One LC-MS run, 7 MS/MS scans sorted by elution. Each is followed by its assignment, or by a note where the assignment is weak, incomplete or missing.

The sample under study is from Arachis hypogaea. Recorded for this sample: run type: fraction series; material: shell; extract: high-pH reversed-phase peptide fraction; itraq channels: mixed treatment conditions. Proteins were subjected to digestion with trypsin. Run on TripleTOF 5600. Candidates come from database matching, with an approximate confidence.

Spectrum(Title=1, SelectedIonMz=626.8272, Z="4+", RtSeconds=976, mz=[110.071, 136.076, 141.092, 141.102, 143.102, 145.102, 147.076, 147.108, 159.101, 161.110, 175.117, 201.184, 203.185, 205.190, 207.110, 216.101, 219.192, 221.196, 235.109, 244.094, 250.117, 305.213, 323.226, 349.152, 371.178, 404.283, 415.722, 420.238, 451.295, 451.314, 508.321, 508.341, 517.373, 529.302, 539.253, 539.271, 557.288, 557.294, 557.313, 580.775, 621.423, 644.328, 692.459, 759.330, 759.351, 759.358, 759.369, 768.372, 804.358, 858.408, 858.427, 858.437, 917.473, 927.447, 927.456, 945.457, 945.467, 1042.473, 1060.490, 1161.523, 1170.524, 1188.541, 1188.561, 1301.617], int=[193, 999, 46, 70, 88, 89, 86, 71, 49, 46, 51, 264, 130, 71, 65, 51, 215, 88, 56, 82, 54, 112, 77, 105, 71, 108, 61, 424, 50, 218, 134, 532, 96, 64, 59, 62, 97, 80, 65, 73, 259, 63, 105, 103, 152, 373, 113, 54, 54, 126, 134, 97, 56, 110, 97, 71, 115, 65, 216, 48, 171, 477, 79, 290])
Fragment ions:
m/z 451.31: y1 +K[+304.2054]
m/z 508.34: y2 +G
m/z 621.42: y3 +I
m/z 692.46: y4 +A
m/z 420.24: b1 +[+304.2054]-D
m/z 557.29: b2 +H
m/z 644.33: b3 +S
m/z 759.36: b4 +D
m/z 858.43: b5 +V
m/z 945.46: b6 +S
m/z 1060.49: b7 +N[+0.9840]
m/z 1188.54: b8 +Q
m/z 1301.62: b9 +L
m/z 768.37: b11++ +YA
m/z 371.18: b4-H2O++
m/z 927.45: b6-H2O
m/z 1042.47: b7-H2O
m/z 1170.52: b8-H2O
m/z 529.30: a2
m/z 235.11: int YA
m/z 244.09: int N[+0.9840]Q
m/z 349.15: int YAN
m/z 110.07: H immonium
m/z 136.08: Y immonium
m/z 305.21: intact tag
Peptide call: [+304.2054]-DHSDVSN[+0.9840]QLYANYAIGK[+304.2054] (0.95)
Molecular formula: C96[13C]14H170N28[15N]2O36
Measured neutral mass: 2503.280 Da
Residues whose order the peaks leave open: Y10-A11, N12-Y13

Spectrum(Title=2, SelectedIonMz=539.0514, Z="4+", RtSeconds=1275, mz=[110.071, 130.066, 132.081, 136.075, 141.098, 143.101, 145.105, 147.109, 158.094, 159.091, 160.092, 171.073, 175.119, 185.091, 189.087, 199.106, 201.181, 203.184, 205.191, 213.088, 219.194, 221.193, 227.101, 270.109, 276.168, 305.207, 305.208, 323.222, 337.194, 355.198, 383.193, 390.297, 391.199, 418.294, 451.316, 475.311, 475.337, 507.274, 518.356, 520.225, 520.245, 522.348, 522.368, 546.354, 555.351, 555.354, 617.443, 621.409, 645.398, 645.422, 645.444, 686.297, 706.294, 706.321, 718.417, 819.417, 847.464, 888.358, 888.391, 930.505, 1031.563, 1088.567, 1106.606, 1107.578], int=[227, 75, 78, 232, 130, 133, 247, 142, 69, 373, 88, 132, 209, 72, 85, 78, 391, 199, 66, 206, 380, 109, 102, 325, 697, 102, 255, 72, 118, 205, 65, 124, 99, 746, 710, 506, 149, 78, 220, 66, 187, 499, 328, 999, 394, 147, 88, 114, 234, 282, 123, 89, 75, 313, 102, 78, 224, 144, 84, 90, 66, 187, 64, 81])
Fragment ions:
m/z 451.32: y1 +K[+304.2054]
m/z 522.35: y2 +A
m/z 418.29: b1 +[+304.2054]-I
m/z 475.31: b2 +G
m/z 546.35: b3 +A
m/z 645.42: b4 +V
m/z 390.30: a1
m/z 518.36: a3
m/z 270.11: int PN[+0.9840]G
m/z 383.19: int AVPN[+0.9840]
Peptide call: [+304.2054]-IGAVPN[+0.9840]GLSTDSDVAK[+304.2054] (0.65)
Measured neutral mass: 2152.176 Da

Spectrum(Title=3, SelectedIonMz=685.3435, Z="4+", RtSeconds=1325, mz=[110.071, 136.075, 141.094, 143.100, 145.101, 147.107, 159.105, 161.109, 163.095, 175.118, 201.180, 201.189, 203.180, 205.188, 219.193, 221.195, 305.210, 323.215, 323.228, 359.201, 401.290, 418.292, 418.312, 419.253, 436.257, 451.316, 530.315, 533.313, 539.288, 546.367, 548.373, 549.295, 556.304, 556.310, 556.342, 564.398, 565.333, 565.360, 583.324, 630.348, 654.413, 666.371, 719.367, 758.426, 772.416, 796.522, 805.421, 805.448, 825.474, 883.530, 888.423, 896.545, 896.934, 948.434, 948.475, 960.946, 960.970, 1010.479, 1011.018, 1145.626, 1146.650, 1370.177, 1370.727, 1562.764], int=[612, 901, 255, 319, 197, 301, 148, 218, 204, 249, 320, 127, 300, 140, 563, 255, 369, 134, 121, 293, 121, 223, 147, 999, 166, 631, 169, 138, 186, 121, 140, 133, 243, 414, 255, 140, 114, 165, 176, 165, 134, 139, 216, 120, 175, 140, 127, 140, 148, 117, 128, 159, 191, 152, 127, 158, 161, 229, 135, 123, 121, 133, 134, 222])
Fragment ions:
m/z 175.12: y1 +R
m/z 401.29: y3 +LI
m/z 530.32: y4 +E
m/z 758.43: y6 +IN[+0.9840]
m/z 1562.76: y13
m/z 960.95: y17++
m/z 1010.48: y18++ +V
m/z 419.25: b1 +[+304.2054]-N
m/z 556.31: b2 +H
m/z 719.37: b3 +Y
m/z 539.29: b2-NH3
m/z 110.07: H immonium
m/z 136.08: Y immonium
m/z 305.21: intact tag
Peptide call: [+304.2054]-NHYVEGGDAGNRENYIN[+0.9840]ELIR (0.75)
Measured neutral mass: 2737.345 Da

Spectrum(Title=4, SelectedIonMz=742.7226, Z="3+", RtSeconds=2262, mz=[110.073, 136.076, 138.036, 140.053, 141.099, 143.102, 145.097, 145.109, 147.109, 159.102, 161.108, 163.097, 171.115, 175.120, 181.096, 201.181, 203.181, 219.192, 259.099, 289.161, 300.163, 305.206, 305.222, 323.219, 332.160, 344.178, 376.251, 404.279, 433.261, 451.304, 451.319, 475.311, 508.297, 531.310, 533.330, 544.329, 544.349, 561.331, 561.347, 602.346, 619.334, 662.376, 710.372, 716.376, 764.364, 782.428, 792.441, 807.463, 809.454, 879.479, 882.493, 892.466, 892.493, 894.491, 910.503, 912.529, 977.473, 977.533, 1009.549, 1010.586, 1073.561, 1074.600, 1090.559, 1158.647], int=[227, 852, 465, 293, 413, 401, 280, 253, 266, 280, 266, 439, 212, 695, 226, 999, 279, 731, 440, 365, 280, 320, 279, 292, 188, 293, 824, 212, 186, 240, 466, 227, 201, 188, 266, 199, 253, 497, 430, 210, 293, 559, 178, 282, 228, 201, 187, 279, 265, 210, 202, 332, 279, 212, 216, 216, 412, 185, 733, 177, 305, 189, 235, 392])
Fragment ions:
m/z 175.12: y1 +R
m/z 531.31: y4 +GIW
m/z 602.35: y5 +A
m/z 716.38: y6 +N
m/z 1073.56: y9 +PM[+15.9949]I
m/z 376.25: b1 +[+304.2054]-A
m/z 561.33: b3 +GQ
m/z 662.38: b4 +T
m/z 809.45: b5 +F
m/z 910.50: b6 +T
m/z 344.18: y2-NH3
m/z 892.49: b6-H2O
m/z 533.33: a3
Peptide call: [+304.2054]-AGQTFTIEPM[+15.9949]INAGIWR via the M+1 peak (0.95)
Molecular formula: C93[13C]7H157N26[15N]O28S
Measured neutral mass: 2225.146 Da (M+1 peak)
Residues whose order the peaks leave open: G2-Q3, I7-E8, P9-I11, G14-W16

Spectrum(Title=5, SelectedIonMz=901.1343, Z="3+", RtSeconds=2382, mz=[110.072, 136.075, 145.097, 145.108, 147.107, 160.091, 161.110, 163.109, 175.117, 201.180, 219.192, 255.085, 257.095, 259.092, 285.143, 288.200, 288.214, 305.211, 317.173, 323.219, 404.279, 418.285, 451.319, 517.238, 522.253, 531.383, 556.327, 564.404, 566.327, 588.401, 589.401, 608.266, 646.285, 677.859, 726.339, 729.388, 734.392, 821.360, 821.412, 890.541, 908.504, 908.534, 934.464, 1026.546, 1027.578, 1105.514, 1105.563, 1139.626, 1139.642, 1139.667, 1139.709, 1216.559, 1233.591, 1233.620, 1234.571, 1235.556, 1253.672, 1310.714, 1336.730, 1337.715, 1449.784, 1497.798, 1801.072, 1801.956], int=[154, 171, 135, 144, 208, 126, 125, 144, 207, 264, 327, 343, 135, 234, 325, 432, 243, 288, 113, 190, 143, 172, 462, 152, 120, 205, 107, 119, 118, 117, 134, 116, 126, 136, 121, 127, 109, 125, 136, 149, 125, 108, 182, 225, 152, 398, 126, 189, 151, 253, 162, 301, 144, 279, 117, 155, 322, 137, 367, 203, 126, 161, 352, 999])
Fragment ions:
m/z 175.12: y1 +R
m/z 821.36: y6
m/z 934.46: y7 +L
m/z 1105.51: y9 +GN
m/z 1233.59: y10 +Q
m/z 531.38: b2 +[+304.2054]-LL
m/z 588.40: b3 +G
m/z 1026.55: b7
m/z 1139.64: b8 +I
m/z 1253.67: b9 +N
m/z 677.86: b10++ +T
m/z 734.39: b11++ +I
m/z 1216.56: y10-NH3
m/z 1336.73: b10-H2O
m/z 1337.72: b10-NH3
m/z 1449.78: b11-H2O
m/z 110.07: H immonium
m/z 305.21: intact tag
m/z 589.40: b3 M+1
Peptide call: [+304.2054]-LLGHN[+0.9840]GEINTIQGNLNWMQSR via the M+1 peak (0.90)
Molecular formula: C109[13C]7H186N35[15N]O36S
Measured neutral mass: 2700.381 Da (M+1 peak)
Residues whose order the peaks leave open: L1-L2, H4-E7, G13-N14, N16-S20

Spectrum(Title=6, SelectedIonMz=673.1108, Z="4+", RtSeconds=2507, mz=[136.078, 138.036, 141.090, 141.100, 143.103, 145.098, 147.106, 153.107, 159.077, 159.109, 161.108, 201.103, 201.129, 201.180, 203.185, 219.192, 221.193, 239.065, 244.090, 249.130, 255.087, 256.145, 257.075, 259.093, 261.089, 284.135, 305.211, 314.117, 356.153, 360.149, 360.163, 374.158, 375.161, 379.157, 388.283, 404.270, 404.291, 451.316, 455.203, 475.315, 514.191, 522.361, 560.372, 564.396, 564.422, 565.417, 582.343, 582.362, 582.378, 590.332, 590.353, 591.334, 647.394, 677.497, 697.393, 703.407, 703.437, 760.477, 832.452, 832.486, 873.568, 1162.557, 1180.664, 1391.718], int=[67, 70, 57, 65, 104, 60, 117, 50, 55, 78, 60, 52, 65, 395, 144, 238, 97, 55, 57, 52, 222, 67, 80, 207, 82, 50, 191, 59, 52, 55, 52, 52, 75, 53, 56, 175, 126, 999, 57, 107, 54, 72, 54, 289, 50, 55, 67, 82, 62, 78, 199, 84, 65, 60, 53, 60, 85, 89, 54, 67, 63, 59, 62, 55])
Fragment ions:
m/z 451.32: y1 +K[+304.2054]
m/z 564.40: y2 +I
m/z 677.50: y3 +I
m/z 1180.66: y8
m/z 475.32: b2 +[+304.2054]-VA
m/z 590.35: b3 +N[+0.9840]
m/z 703.44: b4 +I
m/z 832.49: b5 +E
Peptide call: [+304.2054]-VAN[+0.9840]IESGGEFTVSSAEEIIK[+304.2054] (0.80)
Measured neutral mass: 2688.414 Da

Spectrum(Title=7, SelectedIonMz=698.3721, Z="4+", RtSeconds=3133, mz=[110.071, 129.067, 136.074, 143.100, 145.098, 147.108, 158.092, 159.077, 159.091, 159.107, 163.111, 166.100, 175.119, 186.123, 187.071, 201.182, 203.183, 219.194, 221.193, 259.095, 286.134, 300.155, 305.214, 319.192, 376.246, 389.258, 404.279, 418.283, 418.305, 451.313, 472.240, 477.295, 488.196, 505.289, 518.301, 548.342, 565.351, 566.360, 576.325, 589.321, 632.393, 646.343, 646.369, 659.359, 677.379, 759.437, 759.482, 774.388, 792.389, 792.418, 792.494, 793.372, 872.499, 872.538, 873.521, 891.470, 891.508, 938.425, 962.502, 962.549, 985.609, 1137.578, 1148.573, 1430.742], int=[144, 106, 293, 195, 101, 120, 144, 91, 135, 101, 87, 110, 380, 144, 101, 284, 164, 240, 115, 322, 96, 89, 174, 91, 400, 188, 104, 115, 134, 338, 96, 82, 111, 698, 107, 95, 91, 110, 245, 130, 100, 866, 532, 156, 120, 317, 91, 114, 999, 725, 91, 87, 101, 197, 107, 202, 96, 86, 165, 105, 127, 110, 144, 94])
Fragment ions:
m/z 175.12: y1 +R
m/z 389.26: y3 +TL
m/z 518.30: y4 +E
m/z 589.32: y5 +A
m/z 646.34: y6 +G
m/z 759.44: y7 +L
m/z 985.61: y9 +IL
m/z 1430.74: y14
m/z 376.25: b1 +[+304.2054]-A
m/z 505.29: b2 +E
m/z 576.33: b3 +A
m/z 677.38: b4 +T
m/z 792.42: b5 +D
m/z 891.47: b6 +V
m/z 962.50: b7 +A
m/z 1148.57: b9 +N[+0.9840]A
m/z 158.09: y1-NH3
m/z 186.12: y3-H2O++
m/z 659.36: b4-H2O
m/z 774.39: b5-H2O
m/z 477.30: a2
m/z 548.34: a3
m/z 129.07: int GA
m/z 159.08: int AN[+0.9840]-CO
m/z 187.07: int AN[+0.9840]
m/z 300.16: int DAI
m/z 305.21: intact tag
Peptide call: [+304.2054]-AEATDVAN[+0.9840]AVLDGSDAILLGAETLR (0.95)
Molecular formula: C112[13C]7H200N31[15N]O44
Measured neutral mass: 2789.459 Da
Residues whose order the peaks leave open: N8-A9, V10-L11, D12-A16, T23-L24